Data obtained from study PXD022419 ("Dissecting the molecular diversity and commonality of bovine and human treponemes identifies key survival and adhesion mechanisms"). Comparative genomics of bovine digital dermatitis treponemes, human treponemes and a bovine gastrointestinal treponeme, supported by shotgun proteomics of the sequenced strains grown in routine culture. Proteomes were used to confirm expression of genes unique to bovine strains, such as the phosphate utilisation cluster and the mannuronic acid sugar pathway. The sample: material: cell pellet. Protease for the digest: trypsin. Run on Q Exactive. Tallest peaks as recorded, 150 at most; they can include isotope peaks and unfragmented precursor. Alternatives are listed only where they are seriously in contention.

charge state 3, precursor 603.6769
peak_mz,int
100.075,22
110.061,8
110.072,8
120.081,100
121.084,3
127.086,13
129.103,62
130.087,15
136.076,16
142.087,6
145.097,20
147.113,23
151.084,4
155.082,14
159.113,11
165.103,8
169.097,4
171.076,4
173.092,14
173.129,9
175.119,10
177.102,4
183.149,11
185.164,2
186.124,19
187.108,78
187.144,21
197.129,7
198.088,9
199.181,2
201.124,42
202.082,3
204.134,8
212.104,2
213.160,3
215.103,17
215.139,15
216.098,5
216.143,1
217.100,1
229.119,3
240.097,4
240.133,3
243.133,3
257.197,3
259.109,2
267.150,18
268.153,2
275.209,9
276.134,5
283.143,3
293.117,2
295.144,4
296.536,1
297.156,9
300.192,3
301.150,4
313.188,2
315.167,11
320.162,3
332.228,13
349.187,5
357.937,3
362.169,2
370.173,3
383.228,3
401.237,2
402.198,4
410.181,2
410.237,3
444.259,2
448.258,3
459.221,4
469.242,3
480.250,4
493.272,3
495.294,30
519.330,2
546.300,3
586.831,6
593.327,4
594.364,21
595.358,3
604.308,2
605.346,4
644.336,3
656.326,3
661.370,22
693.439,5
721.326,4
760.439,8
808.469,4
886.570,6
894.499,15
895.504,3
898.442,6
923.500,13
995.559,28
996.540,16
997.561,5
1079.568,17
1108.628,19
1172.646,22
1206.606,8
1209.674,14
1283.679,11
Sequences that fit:
1) ATQSVLTITSNVVYGKK: near certain
Elemental formula: C80H137N21O26
Error: +2.5 ppm
Backbone bonds with an ion: 12 of 16
Observed mass: 1808.009 Da
Order taken from the database: A1-T2, S4-L6, S10-N11
Assignments: y1-H2O at 129.103, y1-NH3 at 130.087, imm Y at 136.076, a2 at 145.097, y1 at 147.113, b2-H2O at 155.082, b2 at 173.092, y2-H2O at 257.197, y2 at 275.209, b3-H2O at 283.143, internal-QSV-H2O at 297.156, internal-SVL at 300.192, b3 at 301.150, internal-NVV at 313.188, internal-QSV at 315.167, internal-VYG at 320.162, y3 at 332.228, internal-YGK at 349.187, b4-H2O at 370.173, internal-SVLT at 401.237, internal-TSNV at 402.198, b5-H2O at 469.242, y4 at 495.294, y10-NH3++ at 546.300, y5 at 594.364, y11++ at 605.346, y6 at 693.439, y8 at 894.499, y8 isotope at 895.504, y9 at 995.559, y10 at 1108.628, y11 at 1209.674
Likely co-fragmented peptide: KGVYVPEFLR (2+), giving y1 at 175.119, b2 at 186.124, b4 at 448.258, y5 at 661.370, y6 at 760.439, y7 at 923.500